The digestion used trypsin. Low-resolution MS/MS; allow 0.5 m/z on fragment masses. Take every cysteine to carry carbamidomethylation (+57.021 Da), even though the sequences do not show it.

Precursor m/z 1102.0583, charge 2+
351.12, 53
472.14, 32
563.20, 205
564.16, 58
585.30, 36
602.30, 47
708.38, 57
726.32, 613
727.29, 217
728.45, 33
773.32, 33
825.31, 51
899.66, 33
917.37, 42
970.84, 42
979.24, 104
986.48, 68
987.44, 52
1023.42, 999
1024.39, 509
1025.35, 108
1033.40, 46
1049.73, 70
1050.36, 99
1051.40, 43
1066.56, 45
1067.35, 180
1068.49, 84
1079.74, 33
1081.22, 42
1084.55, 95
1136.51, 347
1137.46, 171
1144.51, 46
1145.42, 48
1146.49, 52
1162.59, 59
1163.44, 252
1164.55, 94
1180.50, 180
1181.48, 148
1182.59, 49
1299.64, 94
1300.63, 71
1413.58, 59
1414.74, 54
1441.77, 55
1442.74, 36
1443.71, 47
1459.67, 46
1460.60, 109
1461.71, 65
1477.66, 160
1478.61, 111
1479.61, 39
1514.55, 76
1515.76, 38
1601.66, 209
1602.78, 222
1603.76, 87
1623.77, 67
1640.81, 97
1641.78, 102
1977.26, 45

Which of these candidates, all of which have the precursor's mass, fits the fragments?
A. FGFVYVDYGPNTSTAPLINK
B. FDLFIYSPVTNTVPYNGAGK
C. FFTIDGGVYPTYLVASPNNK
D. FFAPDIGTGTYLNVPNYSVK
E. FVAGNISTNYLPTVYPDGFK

Answer: E

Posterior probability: 99%
Peaks accounted for:
351.12	y3+
563.20	y5+
726.32	y6+
825.31	y7+
1023.42	y9+
1136.51	y10+
1299.64	y11+
1413.58	y12+
1514.55	y13+
1601.66	y14+
979.24	y18++
602.30	b6+
1067.35	b10+
1180.50	b11+
1477.66	b14+
1640.81	b15+
708.38	y6-H2O+
472.14	b5-NH3+
585.30	b6-NH3+
773.32	b8-NH3+
1050.36	b10-NH3+
1162.59	b11-H2O+
1163.44	b11-NH3+
1459.67	b14-H2O+
1460.60	b14-NH3+
1623.77	b15-NH3+
564.16	y5+ isotope
727.29	y6+ isotope
1024.39	y9+ isotope
1051.40	b10-NH3+ isotope
1068.49	b10+ isotope
1137.46	y10+ isotope
1164.55	b11-NH3+ isotope
1181.48	b11+ isotope
1300.63	y11+ isotope
1414.74	y12+ isotope
1461.71	b14-NH3+ isotope
1478.61	b14+ isotope
1602.78	y14+ isotope
1641.78	b15+ isotope